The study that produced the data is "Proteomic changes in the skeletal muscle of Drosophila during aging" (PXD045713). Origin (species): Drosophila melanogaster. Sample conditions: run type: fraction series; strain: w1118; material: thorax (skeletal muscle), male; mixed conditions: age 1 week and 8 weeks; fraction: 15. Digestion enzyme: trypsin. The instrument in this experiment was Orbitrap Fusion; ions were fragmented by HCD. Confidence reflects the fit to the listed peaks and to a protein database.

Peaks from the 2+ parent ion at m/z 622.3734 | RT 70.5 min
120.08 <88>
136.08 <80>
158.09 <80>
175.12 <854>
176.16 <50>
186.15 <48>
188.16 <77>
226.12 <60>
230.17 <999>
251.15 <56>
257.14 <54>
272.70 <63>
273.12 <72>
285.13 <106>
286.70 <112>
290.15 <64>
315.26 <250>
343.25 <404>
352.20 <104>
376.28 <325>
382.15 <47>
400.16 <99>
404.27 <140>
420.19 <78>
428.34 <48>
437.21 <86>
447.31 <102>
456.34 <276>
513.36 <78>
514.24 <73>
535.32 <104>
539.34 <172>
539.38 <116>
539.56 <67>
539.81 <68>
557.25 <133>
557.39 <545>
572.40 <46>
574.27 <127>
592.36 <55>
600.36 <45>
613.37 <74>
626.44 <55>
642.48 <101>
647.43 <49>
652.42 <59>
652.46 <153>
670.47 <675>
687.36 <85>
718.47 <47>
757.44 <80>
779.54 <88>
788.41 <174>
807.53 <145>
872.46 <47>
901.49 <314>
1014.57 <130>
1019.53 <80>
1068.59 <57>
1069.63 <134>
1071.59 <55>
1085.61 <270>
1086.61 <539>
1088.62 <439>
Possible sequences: {"(+229.16)-LLTLHFDR": "99%"}
Mods: a TMT 6/10/11-plex tag on the N-terminus
Formula: C55[13C]4H95N14[15N]O14
Precursor error: +2.8 ppm
From protein: Ryanodine receptor (RyR, Q24498)
Protein's organism: Drosophila melanogaster
Residues whose order the peaks leave open: none
Fragment annotation:
ion	m/z
imm. F	120.08
y1-NH3	158.09
y1	175.12
tag ion	230.17
int LH	251.15
int HF-CO	257.14
y2-NH3	273.12
int HF	285.13
y2	290.15
a1	315.26
b1	343.25
int TLH	352.20
int HFD	400.16
b5^2+	404.27
y3-NH3	420.19
a2	428.34
y3	437.21
b2	456.34
b7^2+	535.32
b3-H2O	539.38
y4-NH3	557.25
b3	557.39
y4	574.27
prec-H2O^2+	613.37
a4	642.48
b4-H2O	652.46
b4	670.47
y5	687.36
a5	779.54
y6	788.41
b5	807.53
y7	901.49
b7	1069.63